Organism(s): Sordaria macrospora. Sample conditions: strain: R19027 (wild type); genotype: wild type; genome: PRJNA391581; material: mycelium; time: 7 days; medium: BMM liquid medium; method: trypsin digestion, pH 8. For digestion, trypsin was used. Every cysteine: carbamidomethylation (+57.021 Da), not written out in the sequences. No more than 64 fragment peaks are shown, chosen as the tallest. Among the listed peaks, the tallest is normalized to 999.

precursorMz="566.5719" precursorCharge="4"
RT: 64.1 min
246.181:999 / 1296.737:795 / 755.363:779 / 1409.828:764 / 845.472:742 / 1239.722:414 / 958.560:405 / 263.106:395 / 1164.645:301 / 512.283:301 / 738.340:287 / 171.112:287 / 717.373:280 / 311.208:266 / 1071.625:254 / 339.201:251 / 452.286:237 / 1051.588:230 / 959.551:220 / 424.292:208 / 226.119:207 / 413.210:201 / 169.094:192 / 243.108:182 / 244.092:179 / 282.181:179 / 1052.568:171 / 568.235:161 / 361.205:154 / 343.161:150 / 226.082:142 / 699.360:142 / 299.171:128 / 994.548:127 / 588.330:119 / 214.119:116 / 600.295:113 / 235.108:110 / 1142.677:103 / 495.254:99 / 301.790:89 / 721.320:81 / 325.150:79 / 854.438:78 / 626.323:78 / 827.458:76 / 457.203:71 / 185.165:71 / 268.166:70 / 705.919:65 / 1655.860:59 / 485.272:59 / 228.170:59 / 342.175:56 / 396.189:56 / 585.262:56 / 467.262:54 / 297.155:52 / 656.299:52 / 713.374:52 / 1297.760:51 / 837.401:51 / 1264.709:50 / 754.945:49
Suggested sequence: AVQNVNEVIGPALIKENIDVK
Estimated confidence: 99%
Alternatives: none found
Calculated mass: 2262.2583 Da; Share of listed intensity explained: 73%; Backbone bonds with an ion: 17 of 20; Source protein: Enolase (SMACR_00379, A0A8S8ZQ61); Residues: 65-85; Organism: Sordaria macrospora
Fragment ions:
246.181:999 "y2" / 1296.737:795 "y12" / 755.363:779 "b7" / 1409.828:764 "y13" / 845.472:742 "y7" / 1239.722:414 "y11" / 958.560:405 "y8" / 263.106:395 "unknown" / 1164.645:301 "unknown" / 512.283:301 "b5" / 738.340:287 "b7-NH3" / 171.112:287 "b2" / 717.373:280 "y6" / 311.208:266 "unknown" / 1071.625:254 "y9" / 339.201:251 "int IGPA" / 452.286:237 "unknown" / 1051.588:230 "unknown" / 959.551:220 "unknown" / 424.292:208 "unknown" / 226.119:207 "int GPA" / 413.210:201 "b4" / 169.094:192 "unknown" / 243.108:182 "int QN" / 244.092:179 "int NE" / 282.181:179 "int PAL" / 1052.568:171 "unknown" / 568.235:161 "unknown" / 361.205:154 "y3" / 343.161:150 "int VNE" / 226.082:142 "int NE-H2O" / 699.360:142 "y6-H2O" / 299.171:128 "b3" / 994.548:127 "unknown" / 588.330:119 "y5" / 214.119:116 "int NV" / 600.295:113 "unknown" / 235.108:110 "unknown" / 1142.677:103 "y10" / 495.254:99 "b5-NH3" / 301.790:89 "unknown" / 721.320:81 "unknown" / 325.150:79 "int VNE-H2O" / 854.438:78 "b8" / 626.323:78 "b6" / 827.458:76 "y7-H2O" / 457.203:71 "int NVNE" / 185.165:71 "unknown" / 268.166:70 "int IGP" / 705.919:65 "unknown" / 1655.860:59 "unknown" / 485.272:59 "int IKEN" / 228.170:59 "y2-H2O" / 342.175:56 "int VQN" / 396.189:56 "b4-NH3" / 585.262:56 "unknown" / 467.262:54 "unknown" / 297.155:52 "unknown" / 656.299:52 "unknown" / 713.374:52 "unknown" / 1297.760:51 "unknown" / 837.401:51 "b8-NH3" / 1264.709:50 "unknown" / 754.945:49 "y14++"